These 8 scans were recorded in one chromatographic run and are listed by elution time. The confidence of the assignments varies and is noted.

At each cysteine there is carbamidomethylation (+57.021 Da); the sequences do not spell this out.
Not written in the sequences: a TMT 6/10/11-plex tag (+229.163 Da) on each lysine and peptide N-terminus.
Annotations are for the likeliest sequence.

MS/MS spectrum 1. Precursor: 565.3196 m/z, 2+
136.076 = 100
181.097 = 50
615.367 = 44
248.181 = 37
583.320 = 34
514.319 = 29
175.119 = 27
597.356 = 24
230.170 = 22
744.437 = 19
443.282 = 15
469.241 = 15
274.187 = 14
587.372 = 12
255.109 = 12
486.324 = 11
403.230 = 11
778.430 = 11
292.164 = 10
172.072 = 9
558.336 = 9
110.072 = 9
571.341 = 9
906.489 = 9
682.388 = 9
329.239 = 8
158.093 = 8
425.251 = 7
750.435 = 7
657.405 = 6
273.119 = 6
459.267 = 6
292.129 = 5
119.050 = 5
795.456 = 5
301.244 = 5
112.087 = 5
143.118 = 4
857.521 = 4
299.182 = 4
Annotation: no assignments
Best match: no reliable match

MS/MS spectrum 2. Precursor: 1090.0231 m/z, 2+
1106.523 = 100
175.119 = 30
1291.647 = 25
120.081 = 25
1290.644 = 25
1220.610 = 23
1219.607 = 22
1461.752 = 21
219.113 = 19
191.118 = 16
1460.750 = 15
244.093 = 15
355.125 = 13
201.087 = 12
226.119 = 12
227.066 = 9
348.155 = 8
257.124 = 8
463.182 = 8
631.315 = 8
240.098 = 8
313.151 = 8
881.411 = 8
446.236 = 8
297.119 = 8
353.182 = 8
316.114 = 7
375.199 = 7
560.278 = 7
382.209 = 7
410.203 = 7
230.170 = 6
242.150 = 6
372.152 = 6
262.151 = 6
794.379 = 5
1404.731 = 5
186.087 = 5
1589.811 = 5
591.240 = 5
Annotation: no assignments
Best match: no confident match

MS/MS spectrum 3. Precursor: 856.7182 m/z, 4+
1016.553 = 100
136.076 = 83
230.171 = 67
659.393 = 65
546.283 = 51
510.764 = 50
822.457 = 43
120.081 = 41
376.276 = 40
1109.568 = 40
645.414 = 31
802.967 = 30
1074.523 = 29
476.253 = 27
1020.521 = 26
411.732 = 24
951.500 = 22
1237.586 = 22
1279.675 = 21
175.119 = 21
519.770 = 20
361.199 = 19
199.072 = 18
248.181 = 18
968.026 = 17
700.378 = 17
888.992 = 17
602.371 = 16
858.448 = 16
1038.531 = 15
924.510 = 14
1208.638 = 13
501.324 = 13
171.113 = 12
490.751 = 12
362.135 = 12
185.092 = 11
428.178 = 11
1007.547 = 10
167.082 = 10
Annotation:
  376.276 y1+ +K
  645.414 y7++
  802.967 y10++ +AED
  888.992 y12++ +GD
  924.510 y13++ +A
  968.026 y14++ +S
  1016.553 y15++ +P
  501.324 b3+ +GLT
  602.371 b4+ +T
  659.393 b5+ +G
  822.457 b6+ +Y
  951.500 b7+ +E
  1038.531 b8+ +S
  1109.568 b9+ +A
  1208.638 b10+ +V
  1279.675 b11+ +A
  1007.547 y15-H2O++
  1020.521 b8-H2O+
  167.082 internal PS-H2O
  171.113 internal AV
  185.092 internal PS
  428.178 internal PSAGD
  136.076 Y immonium
  230.171 cleaved tag
Best match: GLTTGYESAVAIPSAGDAEDLTKENVK (very strong, 99%)
Molecular formula: C141[13C]12H250N33[15N]3O51; Precursor mass error: +1.4 ppm; Backbone bonds with an ion: 16 of 26; Protein's organism: Synechococcus elongatus

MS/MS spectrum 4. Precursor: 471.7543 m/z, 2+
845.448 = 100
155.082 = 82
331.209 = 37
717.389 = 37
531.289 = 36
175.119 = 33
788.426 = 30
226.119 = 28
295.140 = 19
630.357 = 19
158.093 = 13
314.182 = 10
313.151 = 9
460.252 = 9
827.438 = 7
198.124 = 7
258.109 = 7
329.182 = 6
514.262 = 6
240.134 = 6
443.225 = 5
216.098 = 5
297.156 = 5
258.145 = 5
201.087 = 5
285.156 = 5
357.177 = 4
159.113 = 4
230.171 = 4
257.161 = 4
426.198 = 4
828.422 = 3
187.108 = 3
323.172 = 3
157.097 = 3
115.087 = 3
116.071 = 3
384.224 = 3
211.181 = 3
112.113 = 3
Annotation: no assignments
Best match: no reliable match

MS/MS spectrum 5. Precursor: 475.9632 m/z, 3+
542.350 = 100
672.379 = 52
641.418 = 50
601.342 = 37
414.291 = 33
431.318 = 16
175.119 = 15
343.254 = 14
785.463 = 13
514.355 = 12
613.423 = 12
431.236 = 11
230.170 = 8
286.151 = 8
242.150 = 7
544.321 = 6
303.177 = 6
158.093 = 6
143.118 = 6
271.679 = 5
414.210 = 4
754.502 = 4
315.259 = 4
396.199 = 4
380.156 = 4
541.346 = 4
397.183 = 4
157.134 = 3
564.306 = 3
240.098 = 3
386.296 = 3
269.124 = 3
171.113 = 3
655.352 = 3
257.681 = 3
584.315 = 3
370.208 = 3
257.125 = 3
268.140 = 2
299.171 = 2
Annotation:
  175.119 y1+ +R
  303.177 y2+ +Q
  431.236 y3+ +Q
  544.321 y4+ +L
  601.342 y5+ +G
  672.379 y6+ +A
  785.463 y7+ +L
  343.254 b1+ +L
  414.291 b2+ +A
  542.350 b3+ +Q
  641.418 b4+ +V
  754.502 b5+ +L
  158.093 y1-NH3+
  286.151 y2-NH3+
  414.210 y3-NH3+
  584.315 y5-NH3+
  655.352 y6-NH3+
  315.259 a1+
  386.296 a2+
  514.355 a3+
  613.423 a4+
  143.118 internal GL-CO
  171.113 internal GL
  242.150 internal LQ
  257.125 internal QQ
  299.171 internal AQV
  370.208 internal LQQ
  230.170 cleaved tag
Best match: LAQVLAGLQQR (very strong, 99%)
Molecular formula: C60[13C]4H113N18[15N]O17; Precursor mass error: +0.8 ppm; Backbone bonds with an ion: 10 of 10

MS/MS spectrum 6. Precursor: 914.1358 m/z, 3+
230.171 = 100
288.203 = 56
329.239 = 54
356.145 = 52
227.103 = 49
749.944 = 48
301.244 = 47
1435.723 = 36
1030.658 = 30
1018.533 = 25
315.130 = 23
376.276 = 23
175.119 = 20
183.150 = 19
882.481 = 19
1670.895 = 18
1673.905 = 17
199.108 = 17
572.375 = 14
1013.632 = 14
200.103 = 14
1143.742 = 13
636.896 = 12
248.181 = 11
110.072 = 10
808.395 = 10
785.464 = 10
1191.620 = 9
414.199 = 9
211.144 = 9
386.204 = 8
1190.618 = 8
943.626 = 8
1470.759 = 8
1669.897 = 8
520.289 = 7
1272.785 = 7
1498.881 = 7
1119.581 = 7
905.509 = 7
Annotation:
  175.119 y1+ +R
  288.203 y2+ +L
  329.239 b1+ +V
  301.244 a1+
  230.171 cleaved tag
Best match: VGGATYQVPM[+15.9949]EVRSERGTAM[+15.9949]ALR (very weak, 30%)

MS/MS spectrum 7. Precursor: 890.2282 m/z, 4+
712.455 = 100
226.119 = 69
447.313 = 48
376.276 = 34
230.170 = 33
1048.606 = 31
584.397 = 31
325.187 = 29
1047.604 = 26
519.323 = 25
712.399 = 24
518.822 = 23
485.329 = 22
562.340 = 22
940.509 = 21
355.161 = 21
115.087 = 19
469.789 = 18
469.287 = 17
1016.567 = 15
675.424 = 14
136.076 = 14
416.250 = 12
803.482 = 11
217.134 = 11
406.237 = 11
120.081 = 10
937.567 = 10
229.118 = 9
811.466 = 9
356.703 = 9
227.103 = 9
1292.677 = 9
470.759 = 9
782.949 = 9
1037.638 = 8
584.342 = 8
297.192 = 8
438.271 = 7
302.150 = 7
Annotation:
  376.276 y1+ +K
  782.949 y12++
  1016.567 y16++
  416.250 b1+ +W
  584.342 b3+ +PA
  712.399 b4+ +Q
  811.466 b5+ +V
  940.509 b6+ +E
  136.076 Y immonium
  230.170 cleaved tag
Best match: WPAQVELADDATPEQILAAYATEVDRVK (strong, 90%)
Molecular formula: C154[13C]8H255N37[15N]2O50; Precursor mass error: +0.5 ppm; Backbone bonds with an ion: 8 of 27
Further peaks fit a co-eluting peptide: ALAVQPQVLLLDEPFGALDAK [z=3] - y2+ 447.313, b3+ 485.329, y3+ 562.340, b4+ 584.397, y4+ 675.424, b5+ 712.455, y6+ 803.482, b7+ 937.567, y8+ 1047.604

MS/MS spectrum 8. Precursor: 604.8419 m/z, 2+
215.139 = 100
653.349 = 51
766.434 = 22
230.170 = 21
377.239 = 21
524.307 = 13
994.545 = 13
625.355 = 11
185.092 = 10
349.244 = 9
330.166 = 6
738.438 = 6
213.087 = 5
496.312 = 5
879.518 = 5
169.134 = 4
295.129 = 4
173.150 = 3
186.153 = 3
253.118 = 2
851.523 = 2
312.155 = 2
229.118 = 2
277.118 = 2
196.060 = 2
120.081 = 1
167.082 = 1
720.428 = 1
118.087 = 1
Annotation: no assignments
Best match: not identified

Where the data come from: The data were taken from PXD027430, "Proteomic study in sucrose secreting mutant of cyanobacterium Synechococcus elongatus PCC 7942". Organism of origin: Synechococcus elongatus PCC 7942 = FACHB-805. Conditions of this sample: strain: PCC 7942. Enzymatic digestion was performed using trypsin. The instrument was Q Exactive HF.